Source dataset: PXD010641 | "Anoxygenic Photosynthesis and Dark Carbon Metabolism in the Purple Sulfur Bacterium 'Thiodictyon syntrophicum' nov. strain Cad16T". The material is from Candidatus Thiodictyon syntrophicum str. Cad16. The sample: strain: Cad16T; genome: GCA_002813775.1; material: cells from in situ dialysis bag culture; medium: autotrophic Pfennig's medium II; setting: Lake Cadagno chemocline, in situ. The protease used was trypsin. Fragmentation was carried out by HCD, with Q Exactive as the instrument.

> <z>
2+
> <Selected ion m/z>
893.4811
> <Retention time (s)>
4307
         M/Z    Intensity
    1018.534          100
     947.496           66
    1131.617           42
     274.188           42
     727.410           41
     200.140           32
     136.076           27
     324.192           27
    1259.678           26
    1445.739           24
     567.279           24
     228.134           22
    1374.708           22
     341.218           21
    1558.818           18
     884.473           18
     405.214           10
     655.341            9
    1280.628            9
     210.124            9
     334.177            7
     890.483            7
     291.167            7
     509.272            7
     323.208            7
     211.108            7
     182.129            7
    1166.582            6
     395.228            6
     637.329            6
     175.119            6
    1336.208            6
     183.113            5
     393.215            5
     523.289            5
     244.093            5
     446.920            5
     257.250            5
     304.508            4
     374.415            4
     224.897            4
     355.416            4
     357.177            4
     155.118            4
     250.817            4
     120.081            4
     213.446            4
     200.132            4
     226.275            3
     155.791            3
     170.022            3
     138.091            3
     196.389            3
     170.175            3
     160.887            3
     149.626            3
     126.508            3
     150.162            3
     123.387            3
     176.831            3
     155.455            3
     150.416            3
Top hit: QVLADGAIAGYPLQDVR (prob. 99%)
Modified residues: none
Formula: C79H128N22O25
Theoretical neutral mass: 1784.9421 Da
Error: +3.1 ppm
Intensity explained: 81%
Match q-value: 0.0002
From protein: Elongation factor G (fusA, A0A2K8UCW1)
Position in protein: 532-548
Measured neutral mass: 1784.948 Da
Order not fixed by the main ion series: Q1-V2, G6-A7, G10-Y11, P12-D15
Annotation: imm(Y) at 136.076; y1 at 175.119; a2 at 200.140; b2-18 at 210.124; b2-17 at 211.108; b2 at 228.134; internal-QD at 244.093; y2 at 274.188; b3-18 at 323.208; b3-17 at 324.192; b3 at 341.218; internal-LQD at 357.177; b4-17 at 395.228; internal-IAGY at 405.214; b5-18 at 509.272; b6-17 at 567.279; b7-18 at 637.329; b7 at 655.341; y6 at 727.410; parent-18^2 at 884.473; y8 at 947.496; y9 at 1018.534; y10 at 1131.617; y12 at 1259.678; y13 at 1374.708; y14 at 1445.739; y15 at 1558.818